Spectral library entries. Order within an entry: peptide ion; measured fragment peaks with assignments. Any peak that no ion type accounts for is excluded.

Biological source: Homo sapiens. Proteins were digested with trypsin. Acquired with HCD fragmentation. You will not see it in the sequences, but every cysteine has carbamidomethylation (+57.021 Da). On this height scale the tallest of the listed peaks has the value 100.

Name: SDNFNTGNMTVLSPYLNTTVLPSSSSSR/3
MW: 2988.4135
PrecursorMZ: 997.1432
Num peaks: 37
136.075 4 imm Y
175.119 2 y1+
185.092 2 internal SP
201.123 4 internal TV
216.098 2 internal NT
233.128 7 internal PY-CO
261.123 8 internal PY
317.109 5 b3+
348.155 2 internal SPY
354.169 4 y7++
374.207 7 internal PYL
461.241 2 internal LSPY
488.249 7 internal PYLN
523.244 2 y5+
578.219 2 b5+
610.279 4 y6+
662.245 2 b6-NH3+
679.267 2 b6+
707.331 100 y7+
795.909 5 y15-H2O++
804.915 6 y15++
820.416 55 y8+
839.913 2 y16-NH3++
848.427 2 y16++
919.485 26 y9+
1020.533 22 y10+
1065.392 5 b10-NH3+
1121.579 11 y11+
1163.490 5 b11-H2O+
1181.492 4 b11+
1217.616 2 y12-H2O+
1218.588 6 y12-NH3+
1235.622 14 y12+
1277.553 4 b12-NH3+
1294.575 6 b12+
1348.713 2 y13+
1363.602 2 b13-H2O+
Confidence: confident

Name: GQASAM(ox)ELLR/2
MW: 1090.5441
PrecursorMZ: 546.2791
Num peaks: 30
131.081 3 internal AS-CO
141.066 10 internal AS-H2O
158.092 6 a2+
159.076 5 internal AS
169.061 52 b2-NH3+
175.119 18 y1+
186.087 100 b2+
240.098 6 b3-NH3+
257.124 24 b3+
288.203 13 y2+
339.188 2 y5++
344.157 2 b4+
374.704 6 y6++
401.288 12 y3+
418.222 2 y7++
444.734 2 y8-H2O++
453.738 4 y8++
508.764 5 y9-H2O++
530.328 18 y4+
537.273 2 parent-H2O++
537.767 6 parent-NH3++
613.365 12 y5-CH4SO+
677.364 24 y5+
684.404 20 y6-CH4SO+
748.401 26 y6+
771.436 48 y7-CH4SO+
835.433 60 y7+
842.472 66 y8-CH4SO+
888.463 6 y8-H2O+
906.470 82 y8+
Confidence: confident

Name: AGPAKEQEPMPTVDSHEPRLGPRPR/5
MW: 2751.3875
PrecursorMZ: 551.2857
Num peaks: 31
129.066 7 b2+
171.113 6 internal LG
181.097 4 internal PT-H2O
199.108 6 internal PT
201.106 16 internal PM-CO
226.119 3 b3+
227.103 3 internal EP
229.101 11 internal PM
240.098 16 internal EQ-H2O
258.109 4 internal EQ
272.172 8 y2+
413.204 4 internal PTVD
434.578 7 y11+++
454.728 12 b9++
472.919 3 y12+++
474.797 14 y8++
505.944 9 y13+++
539.628 12 y14+++
554.296 3 b6+
571.977 100 y15+++
615.658 4 y16+++
648.007 5 y17+++
651.363 13 y11++
682.355 5 b7+
683.341 7 internal PAKEQE
708.877 9 y12++
758.411 10 y13++
808.936 8 y14++
811.394 17 b8+
857.461 17 y15++
1039.493 5 b10+
Confidence: confident